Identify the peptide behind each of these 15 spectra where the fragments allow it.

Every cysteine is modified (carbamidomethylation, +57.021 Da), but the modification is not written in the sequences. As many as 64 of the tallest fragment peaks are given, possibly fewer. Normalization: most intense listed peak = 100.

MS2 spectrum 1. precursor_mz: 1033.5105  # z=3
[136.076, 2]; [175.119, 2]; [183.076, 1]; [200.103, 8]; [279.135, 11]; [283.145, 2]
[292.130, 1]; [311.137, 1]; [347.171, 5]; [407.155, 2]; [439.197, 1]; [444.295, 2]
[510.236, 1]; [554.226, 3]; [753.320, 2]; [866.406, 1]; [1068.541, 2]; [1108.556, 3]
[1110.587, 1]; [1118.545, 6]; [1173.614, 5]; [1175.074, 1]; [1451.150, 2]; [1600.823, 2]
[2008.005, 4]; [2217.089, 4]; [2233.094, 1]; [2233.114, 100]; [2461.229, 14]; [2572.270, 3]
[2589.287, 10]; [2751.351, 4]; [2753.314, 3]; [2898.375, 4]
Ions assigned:
- imm(Y), 136.076
- y1, 175.119
- b2-NH3, 183.076
- b2, 200.103
- FY-CO internal, 283.145
- YQ internal, 292.130
- FY internal, 311.137
- b3, 347.171
- YQD internal, 407.155
- QFY internal, 439.197
- y4, 444.295
- b4, 510.236
- FYQD internal, 554.226
- b6, 753.320
- b7, 866.406
- y20(2+), 1068.541
- y21-NH3(2+), 1108.556
- y11, 1110.587
- y22(2+), 1173.614
- y15, 1600.823
- y18, 2008.005
- y21, 2233.114
- y23, 2461.229
- y24-NH3, 2572.270
- y24, 2589.287
Best match: AQFYQDIPAGPFYGYNRPGAQPSEGIVR
Chance of being right: 0.90
Next best: -
Explained intensity: 84%

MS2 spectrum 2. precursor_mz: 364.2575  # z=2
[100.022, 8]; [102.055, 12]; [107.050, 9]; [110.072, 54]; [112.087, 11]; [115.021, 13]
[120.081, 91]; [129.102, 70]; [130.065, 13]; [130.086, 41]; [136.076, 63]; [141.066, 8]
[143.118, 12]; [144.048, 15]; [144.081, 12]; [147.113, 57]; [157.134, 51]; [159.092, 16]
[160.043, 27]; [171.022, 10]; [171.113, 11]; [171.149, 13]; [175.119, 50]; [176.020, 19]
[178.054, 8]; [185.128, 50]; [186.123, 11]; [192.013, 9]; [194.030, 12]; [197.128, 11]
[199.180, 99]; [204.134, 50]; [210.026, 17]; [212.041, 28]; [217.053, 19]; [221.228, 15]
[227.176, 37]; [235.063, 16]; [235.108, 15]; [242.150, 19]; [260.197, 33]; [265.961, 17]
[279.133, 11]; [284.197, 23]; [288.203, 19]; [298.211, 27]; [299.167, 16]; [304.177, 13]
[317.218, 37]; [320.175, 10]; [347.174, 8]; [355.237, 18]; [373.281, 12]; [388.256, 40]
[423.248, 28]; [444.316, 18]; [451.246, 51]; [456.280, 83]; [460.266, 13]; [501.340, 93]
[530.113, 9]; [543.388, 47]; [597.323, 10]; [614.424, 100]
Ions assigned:
- y1-H2O, 129.102
- y1-NH3, 130.086
- y1, 147.113
- a2, 157.134
- b2, 185.128
- AVA internal, 242.150
- y2, 260.197
- b3, 284.197
- ALL internal, 298.211
- b4, 355.237
- y3, 373.281
- y4, 444.316
- y5, 543.388
- y6, 614.424
Best match: LAVALLK
Chance of being right: 0.90
Next best: -
Explained intensity: 31%

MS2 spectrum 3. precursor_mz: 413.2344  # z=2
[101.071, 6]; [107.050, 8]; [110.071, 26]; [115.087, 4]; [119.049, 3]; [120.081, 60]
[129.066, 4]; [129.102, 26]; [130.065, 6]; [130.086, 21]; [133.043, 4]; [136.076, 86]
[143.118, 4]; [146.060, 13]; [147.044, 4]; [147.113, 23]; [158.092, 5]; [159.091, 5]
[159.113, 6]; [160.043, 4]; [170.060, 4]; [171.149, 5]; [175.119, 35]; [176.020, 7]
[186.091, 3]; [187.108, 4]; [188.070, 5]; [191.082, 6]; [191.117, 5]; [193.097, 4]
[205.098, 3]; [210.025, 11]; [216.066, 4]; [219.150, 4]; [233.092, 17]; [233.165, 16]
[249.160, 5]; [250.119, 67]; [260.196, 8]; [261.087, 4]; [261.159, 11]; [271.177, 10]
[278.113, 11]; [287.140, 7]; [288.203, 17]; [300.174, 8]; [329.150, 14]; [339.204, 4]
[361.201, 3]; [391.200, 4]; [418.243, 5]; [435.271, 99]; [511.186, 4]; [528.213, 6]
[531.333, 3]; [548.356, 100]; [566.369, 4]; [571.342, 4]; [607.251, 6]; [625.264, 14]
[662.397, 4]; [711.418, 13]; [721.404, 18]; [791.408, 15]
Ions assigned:
- imm(F), 120.081
- imm(Y), 136.076
- y1-NH3, 158.092
- y1, 175.119
- a2, 193.097
- GF internal, 205.098
- FL-CO internal, 233.165
- a3, 250.119
- FL internal, 261.159
- y2-NH3, 271.177
- b3, 278.113
- y2, 288.203
- y4-NH3, 531.333
- y4, 548.356
- y6, 662.397
Best match: YGGFLLR
Chance of being right: 0.60
Next best: YGGLFLR (confidence 0.15); something unlisted (confidence 0.25)

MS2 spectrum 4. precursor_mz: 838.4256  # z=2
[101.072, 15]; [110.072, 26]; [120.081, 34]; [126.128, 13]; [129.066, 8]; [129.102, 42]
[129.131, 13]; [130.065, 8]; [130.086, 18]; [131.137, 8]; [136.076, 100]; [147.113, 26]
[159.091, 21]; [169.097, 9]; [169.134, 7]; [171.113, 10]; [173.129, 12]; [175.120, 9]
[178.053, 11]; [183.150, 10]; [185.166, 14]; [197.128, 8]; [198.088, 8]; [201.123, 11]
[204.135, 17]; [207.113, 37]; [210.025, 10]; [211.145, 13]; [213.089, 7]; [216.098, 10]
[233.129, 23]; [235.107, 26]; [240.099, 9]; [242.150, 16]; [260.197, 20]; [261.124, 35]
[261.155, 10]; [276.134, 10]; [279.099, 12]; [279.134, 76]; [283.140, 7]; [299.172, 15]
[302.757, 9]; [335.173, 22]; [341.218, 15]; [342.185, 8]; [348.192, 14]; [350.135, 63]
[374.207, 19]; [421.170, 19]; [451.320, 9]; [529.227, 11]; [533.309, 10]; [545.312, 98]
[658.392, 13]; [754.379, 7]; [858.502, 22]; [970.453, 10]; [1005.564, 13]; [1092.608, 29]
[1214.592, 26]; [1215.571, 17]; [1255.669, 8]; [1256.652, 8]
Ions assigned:
- imm(F), 120.081
- y1-H2O, 129.102
- y1-NH3, 130.086
- imm(Y), 136.076
- y1, 147.113
- SL-CO internal, 173.129
- LP-CO internal, 183.150
- SL internal, 201.123
- y2, 204.135
- a2, 207.113
- LP internal, 211.145
- b2, 235.107
- YD internal, 279.099
- y3, 335.173
- PLM internal, 342.185
- FSL internal, 348.192
- b3, 350.135
- b4, 421.170
- y5, 545.312
- y6, 658.392
- y8, 858.502
- y9, 1005.564
- y10, 1092.608
- y11, 1255.669
Best match: AYDAYSFSLLPLMGK
Chance of being right: 0.99
Next best: -
Explained intensity: 54%

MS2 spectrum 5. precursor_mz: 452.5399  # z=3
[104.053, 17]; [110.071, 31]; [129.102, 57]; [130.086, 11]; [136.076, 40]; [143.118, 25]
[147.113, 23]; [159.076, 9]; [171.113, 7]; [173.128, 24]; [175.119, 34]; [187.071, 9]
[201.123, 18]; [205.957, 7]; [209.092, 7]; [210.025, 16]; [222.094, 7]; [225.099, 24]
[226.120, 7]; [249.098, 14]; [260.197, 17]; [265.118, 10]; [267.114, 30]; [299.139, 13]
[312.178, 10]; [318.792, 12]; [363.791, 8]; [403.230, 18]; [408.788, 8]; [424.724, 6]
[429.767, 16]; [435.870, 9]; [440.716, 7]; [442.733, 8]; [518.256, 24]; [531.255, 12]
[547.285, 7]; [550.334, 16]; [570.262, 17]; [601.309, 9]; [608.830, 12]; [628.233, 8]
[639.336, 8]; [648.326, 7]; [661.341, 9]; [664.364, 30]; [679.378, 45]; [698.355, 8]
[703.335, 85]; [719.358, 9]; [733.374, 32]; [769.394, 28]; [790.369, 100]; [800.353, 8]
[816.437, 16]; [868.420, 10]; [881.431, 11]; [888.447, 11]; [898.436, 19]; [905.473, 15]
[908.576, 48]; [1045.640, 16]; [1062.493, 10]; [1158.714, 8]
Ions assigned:
- imm(M), 104.053
- imm(H), 110.071
- imm(Y), 136.076
- y1, 175.119
- a2, 267.114
- y2, 312.178
- y7-H2O(2+), 440.716
- y8(2+), 531.255
- y4, 570.262
- y5, 698.355
- y6, 769.394
- y7, 898.436
Best match: MYYEAKEEHR
Chance of being right: 0.99
Next best: -
Explained intensity: 21%

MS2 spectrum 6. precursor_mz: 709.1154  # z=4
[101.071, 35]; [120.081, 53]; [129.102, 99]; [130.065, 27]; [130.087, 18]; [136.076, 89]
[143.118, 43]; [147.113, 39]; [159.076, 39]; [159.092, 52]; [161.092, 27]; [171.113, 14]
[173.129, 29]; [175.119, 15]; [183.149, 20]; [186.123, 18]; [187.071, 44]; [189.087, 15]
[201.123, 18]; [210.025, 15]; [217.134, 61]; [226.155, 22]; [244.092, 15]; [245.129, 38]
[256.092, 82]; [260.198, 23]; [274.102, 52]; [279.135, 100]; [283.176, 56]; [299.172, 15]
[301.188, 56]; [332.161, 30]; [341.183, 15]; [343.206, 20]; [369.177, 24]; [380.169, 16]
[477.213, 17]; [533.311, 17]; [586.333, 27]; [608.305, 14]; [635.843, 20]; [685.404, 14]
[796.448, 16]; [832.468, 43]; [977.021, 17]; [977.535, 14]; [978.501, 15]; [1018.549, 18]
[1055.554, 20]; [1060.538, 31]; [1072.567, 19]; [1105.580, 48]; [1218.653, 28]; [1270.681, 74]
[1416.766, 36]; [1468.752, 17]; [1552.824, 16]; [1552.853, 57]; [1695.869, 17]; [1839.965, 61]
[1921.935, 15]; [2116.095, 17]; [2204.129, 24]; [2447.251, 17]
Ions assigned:
- imm(Q), 101.071
- imm(F), 120.081
- y1-H2O, 129.102
- y1-NH3, 130.087
- imm(Y), 136.076
- y1, 147.113
- a2, 159.076
- b2, 187.071
- b3-H2O, 256.092
- y2, 260.198
- b3, 274.102
- PGK internal, 283.176
- PFS internal, 332.161
- b4-H2O, 369.177
- PFSYL internal, 608.305
- y11(2+), 635.843
- y18(2+), 977.021
- y9, 1060.538
- y11, 1270.681
- y14, 1552.853
- y17, 1839.965
- y19, 2116.095
- y22, 2447.251
Best match: DASIPFSYLGTEPGKPIGYSHDLQLK
Chance of being right: 0.90
Next best: -
Explained intensity: 48%

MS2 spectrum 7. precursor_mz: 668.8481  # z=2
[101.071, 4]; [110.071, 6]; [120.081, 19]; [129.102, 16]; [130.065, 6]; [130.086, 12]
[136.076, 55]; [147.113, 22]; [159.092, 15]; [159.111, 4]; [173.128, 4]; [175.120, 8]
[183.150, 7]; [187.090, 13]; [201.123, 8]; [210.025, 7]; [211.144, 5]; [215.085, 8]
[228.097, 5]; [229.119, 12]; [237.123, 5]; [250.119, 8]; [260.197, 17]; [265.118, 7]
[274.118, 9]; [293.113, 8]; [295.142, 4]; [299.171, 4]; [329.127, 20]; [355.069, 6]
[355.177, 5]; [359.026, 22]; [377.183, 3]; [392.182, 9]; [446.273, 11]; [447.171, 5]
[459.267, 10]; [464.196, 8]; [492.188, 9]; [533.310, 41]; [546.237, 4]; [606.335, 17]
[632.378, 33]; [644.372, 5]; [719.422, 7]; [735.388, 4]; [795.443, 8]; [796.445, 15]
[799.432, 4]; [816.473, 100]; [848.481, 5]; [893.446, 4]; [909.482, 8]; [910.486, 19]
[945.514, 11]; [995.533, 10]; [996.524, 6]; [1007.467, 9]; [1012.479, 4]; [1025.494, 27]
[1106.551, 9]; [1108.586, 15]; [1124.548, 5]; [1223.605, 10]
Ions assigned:
- imm(F), 120.081
- imm(Y), 136.076
- y1, 175.120
- a2, 201.123
- b2, 229.119
- b3, 392.182
- y4, 459.267
- y5, 606.335
- y6, 719.422
- y7, 816.473
- y8, 945.514
- y9, 1108.586
- y10, 1223.605
Best match: IDYEPLFGNLR
Chance of being right: 0.99
Next best: -
Explained intensity: 36%

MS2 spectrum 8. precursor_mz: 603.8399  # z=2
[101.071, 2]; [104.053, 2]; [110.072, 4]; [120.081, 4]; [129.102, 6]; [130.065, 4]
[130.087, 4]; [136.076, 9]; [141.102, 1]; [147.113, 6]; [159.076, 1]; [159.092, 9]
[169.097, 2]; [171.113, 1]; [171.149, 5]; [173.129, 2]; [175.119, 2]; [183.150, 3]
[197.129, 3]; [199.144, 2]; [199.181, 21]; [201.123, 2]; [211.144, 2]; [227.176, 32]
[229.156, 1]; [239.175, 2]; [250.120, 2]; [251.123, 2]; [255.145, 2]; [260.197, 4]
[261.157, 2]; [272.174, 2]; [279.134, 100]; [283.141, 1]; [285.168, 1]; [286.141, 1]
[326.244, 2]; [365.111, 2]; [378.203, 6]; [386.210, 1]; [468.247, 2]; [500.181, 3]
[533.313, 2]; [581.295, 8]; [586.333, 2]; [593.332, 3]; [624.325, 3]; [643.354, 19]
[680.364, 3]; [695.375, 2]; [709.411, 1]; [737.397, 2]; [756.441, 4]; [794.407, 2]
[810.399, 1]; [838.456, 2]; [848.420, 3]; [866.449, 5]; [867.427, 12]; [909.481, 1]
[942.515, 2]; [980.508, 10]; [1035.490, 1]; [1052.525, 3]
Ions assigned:
- y1-H2O, 129.102
- y1-NH3, 130.087
- imm(Y), 136.076
- y1, 147.113
- a2, 199.181
- y2-NH3, 201.123
- b2, 227.176
- IGD internal, 286.141
- y4, 468.247
- y6, 695.375
- y7, 810.399
- y8, 867.427
- y9, 980.508
Best match: LIIGDLNSYAK
Chance of being right: 0.99
Next best: -
Explained intensity: 30%

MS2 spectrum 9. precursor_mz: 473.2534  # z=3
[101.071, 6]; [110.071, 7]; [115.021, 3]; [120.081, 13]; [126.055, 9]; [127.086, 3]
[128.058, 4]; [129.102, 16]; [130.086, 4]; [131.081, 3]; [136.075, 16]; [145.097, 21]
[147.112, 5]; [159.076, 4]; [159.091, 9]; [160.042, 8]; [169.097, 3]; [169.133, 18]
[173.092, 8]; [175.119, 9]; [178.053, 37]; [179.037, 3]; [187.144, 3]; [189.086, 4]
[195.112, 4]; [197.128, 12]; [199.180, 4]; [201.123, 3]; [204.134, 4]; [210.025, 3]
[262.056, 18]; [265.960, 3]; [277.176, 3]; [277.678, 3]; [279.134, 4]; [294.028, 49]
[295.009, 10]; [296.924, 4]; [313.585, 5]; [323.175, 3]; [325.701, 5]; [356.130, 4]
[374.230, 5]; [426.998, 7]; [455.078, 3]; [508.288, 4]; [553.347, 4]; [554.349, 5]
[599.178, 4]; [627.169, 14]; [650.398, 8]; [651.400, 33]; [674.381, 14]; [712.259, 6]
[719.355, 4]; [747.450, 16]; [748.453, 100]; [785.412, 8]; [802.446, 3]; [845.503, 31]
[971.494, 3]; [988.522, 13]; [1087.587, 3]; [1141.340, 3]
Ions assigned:
- imm(Q), 101.071
- y1-H2O, 129.102
- y1-NH3, 130.086
- a2, 145.097
- y1, 147.112
- imm(W), 159.091
- b2, 173.092
- y2, 204.134
- y7, 674.381
- y8-NH3, 785.412
- y8, 802.446
- b10, 971.494
- y9, 988.522
- y10, 1087.587
Best match: TASAVWQGGLKDGK
Chance of being right: 0.90
Next best: -
Explained intensity: 18%

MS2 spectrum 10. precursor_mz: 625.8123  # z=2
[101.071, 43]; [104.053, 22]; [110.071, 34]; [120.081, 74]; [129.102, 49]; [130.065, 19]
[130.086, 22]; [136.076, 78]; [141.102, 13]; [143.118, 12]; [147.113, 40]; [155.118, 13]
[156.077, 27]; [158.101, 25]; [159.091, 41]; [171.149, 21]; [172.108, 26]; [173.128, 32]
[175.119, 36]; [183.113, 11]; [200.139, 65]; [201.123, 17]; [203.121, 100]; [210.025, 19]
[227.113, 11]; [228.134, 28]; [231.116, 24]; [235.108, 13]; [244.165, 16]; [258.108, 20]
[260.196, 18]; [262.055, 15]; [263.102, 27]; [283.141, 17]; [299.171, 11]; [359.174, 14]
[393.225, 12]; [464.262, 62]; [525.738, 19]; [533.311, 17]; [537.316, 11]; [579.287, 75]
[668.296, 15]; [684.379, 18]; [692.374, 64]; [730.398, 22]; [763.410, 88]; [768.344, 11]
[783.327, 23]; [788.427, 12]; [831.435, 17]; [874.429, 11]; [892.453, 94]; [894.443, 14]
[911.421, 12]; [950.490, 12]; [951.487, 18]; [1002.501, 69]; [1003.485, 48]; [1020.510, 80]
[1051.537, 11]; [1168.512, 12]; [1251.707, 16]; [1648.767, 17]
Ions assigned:
- imm(Q), 101.071
- imm(M), 104.053
- imm(F), 120.081
- y1, 175.119
- VQ-CO internal, 200.139
- a2, 203.121
- VQ internal, 228.134
- b2, 231.116
- QE internal, 258.108
- b3, 359.174
- y3, 393.225
- y4, 464.262
- y5, 579.287
- y6, 692.374
- y7, 763.410
- y8, 892.453
- y9-H2O, 1002.501
- y9-NH3, 1003.485
- y9, 1020.510
Best match: MVQEALDAFAR
Chance of being right: 0.99
Next best: -
Explained intensity: 53%

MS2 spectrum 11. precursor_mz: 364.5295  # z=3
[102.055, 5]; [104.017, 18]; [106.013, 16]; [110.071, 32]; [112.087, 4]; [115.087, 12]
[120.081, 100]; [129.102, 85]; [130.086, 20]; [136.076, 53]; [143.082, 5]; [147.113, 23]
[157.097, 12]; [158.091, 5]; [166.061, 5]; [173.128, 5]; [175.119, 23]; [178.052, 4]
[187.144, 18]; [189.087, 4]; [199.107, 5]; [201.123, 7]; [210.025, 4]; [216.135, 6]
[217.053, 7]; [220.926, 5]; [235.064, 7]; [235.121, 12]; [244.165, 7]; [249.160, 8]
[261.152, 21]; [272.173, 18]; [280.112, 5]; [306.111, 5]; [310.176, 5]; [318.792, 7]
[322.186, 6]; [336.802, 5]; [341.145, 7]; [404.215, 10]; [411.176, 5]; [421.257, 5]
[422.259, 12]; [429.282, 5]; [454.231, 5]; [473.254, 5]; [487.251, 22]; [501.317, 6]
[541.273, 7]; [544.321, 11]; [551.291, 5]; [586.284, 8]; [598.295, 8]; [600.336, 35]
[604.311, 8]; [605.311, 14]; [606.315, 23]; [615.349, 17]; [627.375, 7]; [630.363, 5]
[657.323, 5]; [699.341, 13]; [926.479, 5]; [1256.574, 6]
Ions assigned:
- imm(E), 102.055
- imm(F), 120.081
- y1-H2O, 129.102
- y1-NH3, 130.086
- y1, 147.113
- y4-H2O(2+), 235.121
- y2, 261.152
- PEN internal, 341.145
- y4, 487.251
- y5, 615.349
- y8-H2O, 926.479
Best match: FDTIKPENK
Chance of being right: 0.98
Next best: -
Explained intensity: 37%

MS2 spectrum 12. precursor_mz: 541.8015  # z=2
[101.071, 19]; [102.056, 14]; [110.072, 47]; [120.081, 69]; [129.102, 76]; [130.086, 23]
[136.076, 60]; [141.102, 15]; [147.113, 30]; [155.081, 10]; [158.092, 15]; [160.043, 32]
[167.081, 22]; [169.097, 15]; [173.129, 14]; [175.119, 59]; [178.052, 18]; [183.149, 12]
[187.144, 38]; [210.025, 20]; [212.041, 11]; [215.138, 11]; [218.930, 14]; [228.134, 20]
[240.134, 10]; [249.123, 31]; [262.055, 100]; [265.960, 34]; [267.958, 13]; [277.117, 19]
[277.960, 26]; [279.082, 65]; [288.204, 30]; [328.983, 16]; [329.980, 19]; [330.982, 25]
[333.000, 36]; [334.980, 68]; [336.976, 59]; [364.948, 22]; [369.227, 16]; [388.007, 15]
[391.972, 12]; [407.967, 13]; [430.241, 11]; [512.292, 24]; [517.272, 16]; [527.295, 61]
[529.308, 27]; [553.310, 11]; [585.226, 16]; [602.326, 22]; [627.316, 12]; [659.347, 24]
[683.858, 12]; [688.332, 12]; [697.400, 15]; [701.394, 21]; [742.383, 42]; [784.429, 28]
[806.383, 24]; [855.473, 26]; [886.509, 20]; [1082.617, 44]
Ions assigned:
- y1-NH3, 158.092
- y1, 175.119
- b2, 228.134
- y4, 430.241
- y5, 527.295
- y7, 697.400
- y8, 784.429
- y9, 855.473
Best match: INASAVPSAPR
Chance of being right: 0.90
Next best: -
Explained intensity: 13%

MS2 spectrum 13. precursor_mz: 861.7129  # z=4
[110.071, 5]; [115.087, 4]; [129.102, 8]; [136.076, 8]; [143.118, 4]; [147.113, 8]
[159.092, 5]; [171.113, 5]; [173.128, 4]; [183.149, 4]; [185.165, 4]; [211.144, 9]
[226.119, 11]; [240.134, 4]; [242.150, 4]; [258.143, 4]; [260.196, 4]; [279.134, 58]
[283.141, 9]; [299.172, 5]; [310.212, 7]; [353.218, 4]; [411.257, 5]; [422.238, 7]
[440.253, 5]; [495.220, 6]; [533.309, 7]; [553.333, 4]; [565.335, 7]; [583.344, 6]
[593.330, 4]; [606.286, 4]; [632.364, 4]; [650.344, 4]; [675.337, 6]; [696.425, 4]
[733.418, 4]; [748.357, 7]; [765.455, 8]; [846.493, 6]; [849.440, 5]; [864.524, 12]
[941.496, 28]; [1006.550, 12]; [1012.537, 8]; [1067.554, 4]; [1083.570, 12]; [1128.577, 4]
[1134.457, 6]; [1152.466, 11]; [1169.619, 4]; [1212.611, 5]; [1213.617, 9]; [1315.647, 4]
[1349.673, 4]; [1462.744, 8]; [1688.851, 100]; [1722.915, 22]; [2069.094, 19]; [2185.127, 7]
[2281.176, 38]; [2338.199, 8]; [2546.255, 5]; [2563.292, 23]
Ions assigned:
- imm(H), 110.071
- imm(Y), 136.076
- VA-CO internal, 143.118
- VA internal, 171.113
- a2, 183.149
- b2, 211.144
- PQ internal, 226.119
- AAP internal, 240.134
- ASV internal, 258.143
- PQG internal, 283.141
- b3, 310.212
- PVIT internal, 411.257
- PVITTA internal, 583.344
- PEIHE internal, 606.286
- y12(2+), 675.337
- b7, 696.425
- b8-H2O, 765.455
- b9-H2O, 864.524
- y8, 941.496
- y9, 1012.537
- y10, 1083.570
- y11, 1212.611
- y12, 1349.673
- y13, 1462.744
- y15, 1688.851
- y19, 2069.094
Best match: IPVITTASVPQGPNGPLIPEIHEAAPHAQYVAR
Chance of being right: 0.90
Next best: -
Explained intensity: 47%

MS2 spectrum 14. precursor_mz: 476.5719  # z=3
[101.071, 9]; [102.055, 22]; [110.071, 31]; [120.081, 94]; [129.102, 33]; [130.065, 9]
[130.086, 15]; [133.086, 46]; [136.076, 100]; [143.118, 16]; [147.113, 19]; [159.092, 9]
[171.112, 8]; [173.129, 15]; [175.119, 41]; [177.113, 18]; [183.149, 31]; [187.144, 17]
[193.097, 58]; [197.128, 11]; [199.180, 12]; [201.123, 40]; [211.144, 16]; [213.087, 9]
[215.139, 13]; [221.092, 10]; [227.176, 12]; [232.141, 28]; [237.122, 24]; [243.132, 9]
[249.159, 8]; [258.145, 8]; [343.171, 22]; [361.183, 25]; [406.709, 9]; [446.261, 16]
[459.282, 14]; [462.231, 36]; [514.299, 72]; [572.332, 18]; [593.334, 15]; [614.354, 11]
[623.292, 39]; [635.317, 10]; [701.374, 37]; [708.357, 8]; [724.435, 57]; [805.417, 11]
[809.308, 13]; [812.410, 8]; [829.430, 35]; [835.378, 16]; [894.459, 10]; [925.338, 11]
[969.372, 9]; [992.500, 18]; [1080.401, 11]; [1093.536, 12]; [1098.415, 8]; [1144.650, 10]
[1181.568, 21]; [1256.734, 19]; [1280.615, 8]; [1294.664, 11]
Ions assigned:
- imm(E), 102.055
- imm(F), 120.081
- y1-H2O, 129.102
- y1-NH3, 130.086
- y1, 147.113
- y2-H2O, 258.145
- y4, 446.261
- y5, 593.334
- b5, 623.292
- y6, 708.357
- y7, 805.417
- b7, 835.378
- y11, 1280.615
Best match: FGRFDPDFGLEK
Chance of being right: 0.99
Next best: -
Explained intensity: 22%

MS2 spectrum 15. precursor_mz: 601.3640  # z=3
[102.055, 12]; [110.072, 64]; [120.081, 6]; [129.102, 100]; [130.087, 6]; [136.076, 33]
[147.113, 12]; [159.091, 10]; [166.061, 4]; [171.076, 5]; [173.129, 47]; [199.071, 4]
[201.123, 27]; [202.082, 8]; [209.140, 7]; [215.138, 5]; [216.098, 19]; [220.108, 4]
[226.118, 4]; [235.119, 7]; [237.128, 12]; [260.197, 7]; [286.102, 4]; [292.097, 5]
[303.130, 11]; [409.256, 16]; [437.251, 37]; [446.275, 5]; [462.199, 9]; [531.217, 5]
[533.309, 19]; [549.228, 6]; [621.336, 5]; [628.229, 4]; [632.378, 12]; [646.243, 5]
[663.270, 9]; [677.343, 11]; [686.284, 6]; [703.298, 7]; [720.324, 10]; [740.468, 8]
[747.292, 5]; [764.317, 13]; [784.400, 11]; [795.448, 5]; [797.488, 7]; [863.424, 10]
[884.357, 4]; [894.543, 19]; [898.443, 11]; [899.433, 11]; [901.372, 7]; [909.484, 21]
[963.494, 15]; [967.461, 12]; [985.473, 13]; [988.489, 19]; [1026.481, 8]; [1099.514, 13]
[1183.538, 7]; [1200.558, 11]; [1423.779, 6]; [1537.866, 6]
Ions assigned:
- imm(E), 102.055
- y1-H2O, 129.102
- y1-NH3, 130.087
- y1, 147.113
- a2, 215.138
- y7, 740.468
- y8, 797.488
- y9, 894.543
Best match: IEEVKVPLPGPGQVLVK
Chance of being right: 0.90
Next best: -
Explained intensity: 20%

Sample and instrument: enzyme=trypsin. Note that fragments of known charge are reported as if singly charged.